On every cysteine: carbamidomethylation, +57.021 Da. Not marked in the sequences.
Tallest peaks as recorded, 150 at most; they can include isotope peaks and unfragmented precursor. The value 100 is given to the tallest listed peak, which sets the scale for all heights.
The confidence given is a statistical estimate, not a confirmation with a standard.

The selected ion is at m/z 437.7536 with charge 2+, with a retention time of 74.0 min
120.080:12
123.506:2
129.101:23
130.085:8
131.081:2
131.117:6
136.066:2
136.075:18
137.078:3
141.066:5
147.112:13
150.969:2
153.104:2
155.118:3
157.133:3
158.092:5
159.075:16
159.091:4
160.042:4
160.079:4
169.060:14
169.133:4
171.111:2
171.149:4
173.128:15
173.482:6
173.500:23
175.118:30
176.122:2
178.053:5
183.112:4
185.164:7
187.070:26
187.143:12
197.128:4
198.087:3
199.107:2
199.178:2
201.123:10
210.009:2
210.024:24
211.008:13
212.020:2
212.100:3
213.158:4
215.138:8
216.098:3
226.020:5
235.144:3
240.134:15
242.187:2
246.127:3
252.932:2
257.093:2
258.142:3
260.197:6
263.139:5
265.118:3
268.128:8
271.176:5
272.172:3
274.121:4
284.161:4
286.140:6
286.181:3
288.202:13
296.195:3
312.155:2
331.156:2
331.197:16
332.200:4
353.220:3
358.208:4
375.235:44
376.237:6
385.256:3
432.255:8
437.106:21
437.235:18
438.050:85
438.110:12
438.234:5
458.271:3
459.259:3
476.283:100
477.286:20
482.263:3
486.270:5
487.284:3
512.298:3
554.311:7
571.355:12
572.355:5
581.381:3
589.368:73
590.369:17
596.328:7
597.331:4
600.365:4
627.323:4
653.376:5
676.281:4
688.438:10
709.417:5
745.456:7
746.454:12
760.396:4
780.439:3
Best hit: EGVLTSLR
How sure: near certain, 99%
Elemental formula: C37H67N11O13
Mass error: +0.8 ppm
Explained intensity: 49%
Backbone bonds with an ion: 7 of 7
Protein: Membrane-spanning 4-domains subfamily A member 6C (Ms4a6c, Q99N08)
Position in protein: 209-216
Species: Mus musculus
Precursor neutral mass: 873.493 Da
Order taken from the database: none
Assigned peaks:
175.118	y1
288.202	y2
375.235	y3
476.283	y4
589.368	y5
688.438	y6
745.456	y7
187.070	b2
286.140	b3
158.092	y1-NH3
271.176	y2-NH3
358.208	y3-NH3
458.271	y4-H2O
459.259	y4-NH3
571.355	y5-H2O
286.181	y5-H2O(2+)
169.060	b2-H2O
268.128	b3-H2O
482.263	b5-H2O
159.075	a2
258.142	a3
173.128	int. SL-CO
183.112	int. SL-H2O
185.164	int. VL-CO
187.143	int. LT-CO
197.128	int. LT-H2O
201.123	int. SL
213.158	int. VL
215.138	int. LT
160.079	a2 13C
176.122	y1 13C
376.237	y3 13C
477.286	y4 13C
572.355	y5-H2O 13C
590.369	y5 13C

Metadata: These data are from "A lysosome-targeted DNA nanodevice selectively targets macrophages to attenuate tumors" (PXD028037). Species of origin: Mus musculus. Digested with trypsin. Spectra were recorded on Orbitrap Fusion Lumos using HCD fragmentation.